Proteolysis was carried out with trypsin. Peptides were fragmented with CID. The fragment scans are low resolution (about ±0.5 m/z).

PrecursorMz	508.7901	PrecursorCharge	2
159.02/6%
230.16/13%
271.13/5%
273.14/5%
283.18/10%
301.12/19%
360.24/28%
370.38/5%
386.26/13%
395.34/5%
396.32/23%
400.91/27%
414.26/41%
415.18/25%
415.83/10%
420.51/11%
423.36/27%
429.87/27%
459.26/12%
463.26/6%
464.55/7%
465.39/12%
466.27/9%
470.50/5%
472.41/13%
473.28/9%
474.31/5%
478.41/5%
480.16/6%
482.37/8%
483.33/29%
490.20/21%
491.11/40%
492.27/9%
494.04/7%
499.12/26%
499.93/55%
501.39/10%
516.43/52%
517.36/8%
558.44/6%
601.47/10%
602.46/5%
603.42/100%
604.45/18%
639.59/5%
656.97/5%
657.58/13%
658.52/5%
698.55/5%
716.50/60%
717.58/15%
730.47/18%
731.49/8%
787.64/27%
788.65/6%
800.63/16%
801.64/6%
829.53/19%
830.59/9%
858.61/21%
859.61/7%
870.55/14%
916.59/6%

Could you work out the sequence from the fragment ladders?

Charge 2+ and m/z 508.7901 put the neutral mass of the precursor at 1015.566 Da.

From the C-terminus, the y series, with water plus one proton (19.018) as its origin:
y 360.24: +341.22 = residues left unassigned
y 459.26: +99.02 = V
y 516.43: +57.17 = G
y 603.42: +86.99 = S
y 716.50: +113.08 = L/I
y 787.64: +71.14 = A
y 858.61: +70.97 = A
Step from the final y ion to the whole peptide (MH+): 157.96 = a gap (could be A + S, or G + T, in either order)

b series, reading in from the N-terminus, initial value a proton (1.007):
b2 159.02: +158.01 = a gap (could be A + S, or G + T, in either order)
b3 230.16: +71.14 = A
b4 301.12: +70.96 = A
b5 414.26: +113.14 = L/I
b6 501.39: +87.13 = S
b7 558.44: +57.05 = G
b 870.55: +312.11 = perhaps R + R
From the last b ion to the whole peptide (MH+, less water): 128.01 = K/Q

b 870.55 plus y 360.24 differs from the neutral mass plus two protons by 213.21 = a gap (could be G + R, or N + V, in either order)

From these steps alone: [gap 158.01]AALSGV[gap 213.21](K/Q). Each L may be isoleucine.

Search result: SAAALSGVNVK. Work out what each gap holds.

The gap of 158.01 is SA, calculated 158.069.
The gap of 213.21 is NV, calculated 213.111.
Calculated mass 1015.566 Da; observed 1015.566 Da.

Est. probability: 99%
Fragment annotation: {"b2": 159.02, "b3": 230.16, "a4": 273.14, "b4-H2O": 283.18, "b4": 301.12, "y3": 360.24, "b5-H2O": 396.32, "b5": 414.26, "y9²⁺": 429.87, "y4": 459.26, "y10²⁺": 465.39, "b6-H2O": 483.33, "p-H2O²⁺": 499.93, "b6": 501.39, "y5": 516.43, "y5 iso1": 517.36, "b7": 558.44, "y6": 603.42, "y6 iso1": 604.45, "y7-H2O": 698.55, "y7": 716.50, "y7 iso1": 717.58, "y8": 787.64, "y8 iso1": 788.65, "y9": 858.61, "y9 iso1": 859.61, "b10": 870.55}